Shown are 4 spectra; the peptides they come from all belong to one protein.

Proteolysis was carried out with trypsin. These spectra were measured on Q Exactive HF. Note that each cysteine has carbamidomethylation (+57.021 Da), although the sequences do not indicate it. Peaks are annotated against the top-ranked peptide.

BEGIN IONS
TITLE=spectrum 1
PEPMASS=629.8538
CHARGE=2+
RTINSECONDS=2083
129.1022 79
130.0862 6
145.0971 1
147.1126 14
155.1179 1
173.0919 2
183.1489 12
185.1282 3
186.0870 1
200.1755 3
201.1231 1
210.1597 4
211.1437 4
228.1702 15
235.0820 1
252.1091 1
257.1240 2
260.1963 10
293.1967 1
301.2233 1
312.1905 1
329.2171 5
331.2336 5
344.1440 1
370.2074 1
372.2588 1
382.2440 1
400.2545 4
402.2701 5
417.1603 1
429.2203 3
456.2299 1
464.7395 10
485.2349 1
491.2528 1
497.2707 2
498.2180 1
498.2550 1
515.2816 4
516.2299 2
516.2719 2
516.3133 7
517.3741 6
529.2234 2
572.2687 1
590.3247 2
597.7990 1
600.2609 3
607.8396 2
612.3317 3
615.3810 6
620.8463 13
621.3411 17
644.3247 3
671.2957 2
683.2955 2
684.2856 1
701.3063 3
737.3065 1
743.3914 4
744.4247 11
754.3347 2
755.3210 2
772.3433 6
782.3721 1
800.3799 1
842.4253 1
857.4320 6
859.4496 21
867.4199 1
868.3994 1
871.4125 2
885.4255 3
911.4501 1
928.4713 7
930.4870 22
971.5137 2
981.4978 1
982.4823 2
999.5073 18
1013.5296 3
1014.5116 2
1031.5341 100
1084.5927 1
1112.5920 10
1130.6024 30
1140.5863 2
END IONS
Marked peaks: 147.1126 y1 +K | 260.1963 y2 +I | 331.2336 y3 +A | 402.2701 y4 +A | 516.3133 y5 +N | 615.3810 y6 +V | 744.4247 y7 +E | 859.4496 y8 +D | 930.4870 y9 +A | 1031.5341 y10 +T | 516.2719 y10++ | 1130.6024 y11 +V | 228.1702 b2 +KV | 329.2171 b3 +T | 400.2545 b4 +A | 515.2816 b5 +D | 644.3247 b6 +E | 743.3914 b7 +V | 857.4320 b8 +N | 429.2203 b8++ | 928.4713 b9 +A | 464.7395 b9++ | 999.5073 b10 +A | 1112.5920 b11 +I | 129.1022 y1-H2O | 130.0862 y1-NH3 | 842.4253 y8-NH3 | 1013.5296 y10-H2O | 1014.5116 y10-NH3 | 210.1597 b2-H2O | 211.1437 b2-NH3 | 312.1905 b3-NH3 | 382.2440 b4-H2O | 497.2707 b5-H2O | 498.2550 b5-NH3 | 911.4501 b9-NH3 | 456.2299 b9-NH3++ | 981.4978 b10-H2O | 982.4823 b10-NH3 | 491.2528 b10-H2O++ | 200.1755 a2 | 301.2233 a3 | 372.2588 a4 | 971.5137 a10 | 1084.5927 a11 | 620.8463 prec-H2O++ | 621.3411 prec-NH3++ | 145.0971 int TA-CO | 173.0919 int TA | 185.1282 int AI | 186.0870 int NA | 201.1231 int VT | 257.1240 int NAA | 344.1440 int DEV | 370.2074 int NAAI | 417.1603 int TADE
Top candidate: KVTADEVNAAIK
Confidence in the match: 99%

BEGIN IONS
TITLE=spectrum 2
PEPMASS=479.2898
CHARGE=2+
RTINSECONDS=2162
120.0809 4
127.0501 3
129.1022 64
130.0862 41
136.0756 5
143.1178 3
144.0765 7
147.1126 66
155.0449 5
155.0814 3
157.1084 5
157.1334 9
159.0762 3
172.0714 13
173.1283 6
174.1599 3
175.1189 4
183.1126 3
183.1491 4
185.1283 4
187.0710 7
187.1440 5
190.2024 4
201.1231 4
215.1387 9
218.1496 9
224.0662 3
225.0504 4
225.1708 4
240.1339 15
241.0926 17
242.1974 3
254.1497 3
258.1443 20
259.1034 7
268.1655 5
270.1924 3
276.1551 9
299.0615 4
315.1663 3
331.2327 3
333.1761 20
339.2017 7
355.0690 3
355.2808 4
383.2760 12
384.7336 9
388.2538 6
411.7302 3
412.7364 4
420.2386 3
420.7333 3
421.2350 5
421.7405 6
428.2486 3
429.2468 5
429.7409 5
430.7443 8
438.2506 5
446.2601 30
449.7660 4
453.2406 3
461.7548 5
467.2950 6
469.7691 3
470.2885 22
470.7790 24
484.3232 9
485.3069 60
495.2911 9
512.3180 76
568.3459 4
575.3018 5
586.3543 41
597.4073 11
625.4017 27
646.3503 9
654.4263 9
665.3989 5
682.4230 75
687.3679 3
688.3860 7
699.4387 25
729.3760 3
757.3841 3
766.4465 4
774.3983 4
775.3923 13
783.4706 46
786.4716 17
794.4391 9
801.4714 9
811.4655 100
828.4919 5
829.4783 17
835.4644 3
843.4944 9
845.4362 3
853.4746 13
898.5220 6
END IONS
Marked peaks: 147.1126 y1 +K | 276.1551 y2 +E | 333.1761 y3 +G | 446.2601 y4 +L | 575.3018 y5 +E | 688.3860 y6 +L | 801.4714 y7 +I | 270.1924 b2 +RI | 383.2760 b3 +L | 512.3180 b4 +E | 625.4017 b5 +L | 682.4230 b6 +G | 811.4655 b7 +E | 129.1022 y1-H2O | 130.0862 y1-NH3 | 258.1443 y2-H2O | 315.1663 y3-H2O | 428.2486 y4-H2O | 495.2911 b4-NH3 | 665.3989 b6-NH3 | 794.4391 b7-NH3 | 242.1974 a2 | 355.2808 a3 | 484.3232 a4 | 597.4073 a5 | 654.4263 a6 | 783.4706 a7 | 470.2885 prec-H2O++ | 470.7790 prec-NH3++ | 159.0762 int GE-CO | 187.0710 int GE
Top candidate: RILELGEK
Confidence in the match: 99%
Probable second peptide in the scan: NGSITPGLAK, charge 2, m/z 479.27; its peaks: 172.0714 b2 | 218.1496 y2 | 259.1034 b3 | 331.2327 y3 | 388.2538 y4 | 485.3069 y5 | 586.3543 y6 | 699.4387 y7 | 786.4716 y8 | 843.4944 y9

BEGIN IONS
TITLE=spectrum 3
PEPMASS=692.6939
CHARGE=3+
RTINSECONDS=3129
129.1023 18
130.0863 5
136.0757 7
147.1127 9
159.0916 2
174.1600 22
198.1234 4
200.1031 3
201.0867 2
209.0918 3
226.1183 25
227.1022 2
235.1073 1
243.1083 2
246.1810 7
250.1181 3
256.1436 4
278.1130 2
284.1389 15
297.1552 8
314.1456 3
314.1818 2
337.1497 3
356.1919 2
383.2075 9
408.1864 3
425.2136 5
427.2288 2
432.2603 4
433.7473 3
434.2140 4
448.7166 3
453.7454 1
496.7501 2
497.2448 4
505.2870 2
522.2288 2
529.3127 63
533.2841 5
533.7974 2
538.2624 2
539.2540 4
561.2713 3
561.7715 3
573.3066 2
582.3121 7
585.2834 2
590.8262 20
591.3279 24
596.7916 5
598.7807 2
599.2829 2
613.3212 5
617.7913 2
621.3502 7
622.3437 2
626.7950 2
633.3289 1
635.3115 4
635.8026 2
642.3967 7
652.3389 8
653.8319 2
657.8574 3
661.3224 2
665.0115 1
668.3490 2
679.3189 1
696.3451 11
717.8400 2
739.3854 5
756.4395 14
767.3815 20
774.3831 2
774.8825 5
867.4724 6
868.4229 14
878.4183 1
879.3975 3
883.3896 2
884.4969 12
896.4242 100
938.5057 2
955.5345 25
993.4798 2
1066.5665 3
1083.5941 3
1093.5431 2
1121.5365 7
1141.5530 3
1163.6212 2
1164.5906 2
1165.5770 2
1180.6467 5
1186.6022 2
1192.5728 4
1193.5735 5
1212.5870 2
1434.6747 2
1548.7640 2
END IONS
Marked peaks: 147.1127 y1 +K | 246.1810 y2 +V | 432.2603 y3 +W | 529.3127 y4 +P | 642.3967 y5 +I | 756.4395 y6 +N | 884.4969 y7 +Q | 955.5345 y8 +A | 1083.5941 y9 +Q | 1180.6467 y10 +P | 590.8262 y10++ | 278.1130 b2 +NY | 434.2140 b3 +R | 533.2841 b4 +V | 696.3451 b5 +Y | 767.3815 b6 +A | 896.4242 b7 +E | 448.7166 b7++ | 993.4798 b8 +P | 497.2448 b8++ | 1121.5365 b9 +Q | 561.2713 b9++ | 1192.5728 b10 +A | 596.7916 b10++ | 1434.6747 b12 +QN | 717.8400 b12++ | 774.3831 b13++ +I | 129.1023 y1-H2O | 130.0863 y1-NH3 | 867.4724 y7-NH3 | 938.5057 y8-NH3 | 1066.5665 y9-NH3 | 1163.6212 y10-NH3 | 582.3121 y10-NH3++ | 679.3189 b5-NH3 | 878.4183 b7-H2O | 879.3975 b7-NH3 | 250.1181 a2 | 505.2870 a4 | 668.3490 a5 | 739.3854 a6 | 1093.5431 a9 | 198.1234 int PQ-CO | 200.1031 int QA | 201.0867 int AE | 209.0918 int EP-H2O | 226.1183 int PQ | 227.1022 int EP | 235.1073 int YA | 243.1083 int QN | 256.1436 int PW-CO | 284.1389 int PW | 297.1552 int PQA | 314.1456 int AQN | 356.1919 int QNI | 383.2075 int PWV | 425.2136 int PQAQ | 427.2288 int AQNI | 539.2540 int PQAQN | 652.3389 int PQAQNI | 136.0757 imm. Y | 159.0916 imm. W | 561.7715 b9++ isotope | 591.3279 y10++ isotope | 1193.5735 b10 isotope
Top candidate: NYRVYAEPQAQNIPWVK
Confidence in the match: 99%

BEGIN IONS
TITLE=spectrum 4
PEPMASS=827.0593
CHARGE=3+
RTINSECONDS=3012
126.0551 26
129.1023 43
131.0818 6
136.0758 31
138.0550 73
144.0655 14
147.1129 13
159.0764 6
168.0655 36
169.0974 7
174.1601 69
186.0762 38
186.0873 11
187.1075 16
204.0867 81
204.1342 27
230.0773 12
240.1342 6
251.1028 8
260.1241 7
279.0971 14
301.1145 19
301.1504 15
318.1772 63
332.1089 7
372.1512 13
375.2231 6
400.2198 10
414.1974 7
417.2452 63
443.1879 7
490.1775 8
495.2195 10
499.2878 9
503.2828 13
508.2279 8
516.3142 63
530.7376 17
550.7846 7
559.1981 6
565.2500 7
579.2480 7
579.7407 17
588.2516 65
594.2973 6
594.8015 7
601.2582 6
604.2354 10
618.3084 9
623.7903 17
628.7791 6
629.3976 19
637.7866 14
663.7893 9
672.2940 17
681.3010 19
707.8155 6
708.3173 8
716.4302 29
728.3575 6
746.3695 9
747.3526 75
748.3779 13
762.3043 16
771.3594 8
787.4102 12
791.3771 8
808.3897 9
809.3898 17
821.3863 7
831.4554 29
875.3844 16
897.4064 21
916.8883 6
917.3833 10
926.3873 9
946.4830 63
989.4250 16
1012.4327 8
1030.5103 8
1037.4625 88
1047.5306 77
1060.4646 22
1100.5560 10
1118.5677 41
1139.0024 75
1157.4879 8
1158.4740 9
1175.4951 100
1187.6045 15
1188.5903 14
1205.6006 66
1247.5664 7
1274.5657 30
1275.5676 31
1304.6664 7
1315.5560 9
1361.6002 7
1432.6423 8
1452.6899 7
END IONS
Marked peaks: 147.1129 y1 +K | 204.1342 y2 +G | 318.1772 y3 +N | 417.2452 y4 +V | 516.3142 y5 +V | 629.3976 y6 +I | 716.4302 y7 +S | 831.4554 y8 +D | 946.4830 y9 +D | 1047.5306 y10 +T | 1118.5677 y11 +A | 1205.6006 y12 +S | 1304.6664 y13 +V | 279.0971 b2 +YD | 604.2354 b5 +STH | 762.3043 b7 +GT | 875.3844 b8 +L | 989.4250 b9 +N | 495.2195 b9++ | 1060.4646 b10 +A | 530.7376 b10++ | 1175.4951 b11 +D | 588.2516 b11++ | 1274.5657 b12 +V | 637.7866 b12++ | 1361.6002 b13 +S | 681.3010 b13++ | 1432.6423 b14 +A | 129.1023 y1-H2O | 187.1075 y2-NH3 | 301.1504 y3-NH3 | 400.2198 y4-NH3 | 499.2878 y5-NH3 | 1030.5103 y10-NH3 | 1100.5560 y11-H2O | 550.7846 y11-H2O++ | 594.2973 y12-H2O++ | 1157.4879 b11-H2O | 1158.4740 b11-NH3 | 579.2480 b11-H2O++ | 579.7407 b11-NH3++ | 628.7791 b12-H2O++ | 672.2940 b13-H2O++ | 707.8155 b14-H2O++ | 916.8883 b18-H2O++ | 251.1028 a2 | 821.3863 prec-NH3+++ | 131.0818 int GT-CO | 159.0764 int GT | 186.0873 int NA | 260.1241 int SAT | 301.1145 int NAD | 332.1089 int TDD | 414.1974 int LNAD | 136.0758 imm. Y | 594.8015 y12-H2O++ isotope | 708.3173 b14-H2O++ isotope | 917.3833 b18-H2O++ isotope | 1275.5676 b12 isotope
Top candidate: YDSTHGTLNADVSATDDSIVVNGK
Confidence in the match: 99%

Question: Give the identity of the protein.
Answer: Glyceraldehyde-3-phosphate dehydrogenase (gap, A0A241RMA5, Lactiplantibacillus pentosus).

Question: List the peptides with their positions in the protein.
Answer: RILELGEK (20-27), YDSTHGTLNADVSATDDSIVVNGK (51-74), NYRVYAEPQAQNIPWVK (75-91), KVTADEVNAAIK (257-268).

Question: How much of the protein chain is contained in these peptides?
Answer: Residues covered: 61; residues in the protein: 340; coverage: 18%.